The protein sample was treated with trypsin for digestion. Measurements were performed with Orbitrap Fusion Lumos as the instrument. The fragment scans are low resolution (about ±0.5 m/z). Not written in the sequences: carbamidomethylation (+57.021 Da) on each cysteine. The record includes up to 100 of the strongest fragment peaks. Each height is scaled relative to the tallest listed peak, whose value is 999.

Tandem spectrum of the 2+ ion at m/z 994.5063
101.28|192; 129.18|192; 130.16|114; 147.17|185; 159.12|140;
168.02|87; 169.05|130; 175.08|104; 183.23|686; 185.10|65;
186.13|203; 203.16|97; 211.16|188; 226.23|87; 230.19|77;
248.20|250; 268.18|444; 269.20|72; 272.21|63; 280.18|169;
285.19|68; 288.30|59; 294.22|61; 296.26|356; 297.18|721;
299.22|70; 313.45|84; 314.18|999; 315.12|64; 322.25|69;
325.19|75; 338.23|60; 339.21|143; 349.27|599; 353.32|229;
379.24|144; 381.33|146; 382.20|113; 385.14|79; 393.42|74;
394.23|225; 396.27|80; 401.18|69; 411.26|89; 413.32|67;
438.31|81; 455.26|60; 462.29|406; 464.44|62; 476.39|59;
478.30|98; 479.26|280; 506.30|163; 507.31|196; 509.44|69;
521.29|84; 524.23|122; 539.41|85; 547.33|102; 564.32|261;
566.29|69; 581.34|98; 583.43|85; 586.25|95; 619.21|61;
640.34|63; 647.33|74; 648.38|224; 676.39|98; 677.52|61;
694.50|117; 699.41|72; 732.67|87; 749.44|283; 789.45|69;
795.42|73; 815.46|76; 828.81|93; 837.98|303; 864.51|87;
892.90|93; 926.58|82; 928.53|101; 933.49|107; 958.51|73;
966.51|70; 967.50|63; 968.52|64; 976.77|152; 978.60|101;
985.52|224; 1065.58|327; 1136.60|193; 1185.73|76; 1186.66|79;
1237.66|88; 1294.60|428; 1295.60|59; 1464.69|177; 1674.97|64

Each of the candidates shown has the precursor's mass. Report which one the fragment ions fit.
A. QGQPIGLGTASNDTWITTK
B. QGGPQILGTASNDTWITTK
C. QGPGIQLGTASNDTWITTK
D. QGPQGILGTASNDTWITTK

Best fit: A
b and y ions matched: 25 for A, 17 for B, 17 for C and 19 for D.

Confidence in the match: 99%
Assignments: 129.18 y1-H2O, 147.17 y1, 159.12 imm(W), 168.02 b2-H2O, 169.05 b2-NH3, 186.13 b2, 230.19 y2-H2O, 248.20 y2, 296.26 b3-H2O, 297.18 b3-NH3, 314.18 b3, 349.27 y3, 394.23 b4-NH3, 411.26 b4, 462.29 y4, 506.30 b5-H2O, 507.31 b5-NH3, 524.23 b5, 564.32 b6-NH3, 581.34 b6, 648.38 y5, 676.39 b7-H2O, 694.50 b7, 749.44 y6, 789.45 y15^2, 837.98 y16^2, 864.51 y7, 978.60 y8, 985.52 p-H2O^2, 1065.58 y9, 1136.60 y10, 1237.66 y11, 1294.60 y12, 1295.60 y12+i, 1464.69 y14, 1674.97 y16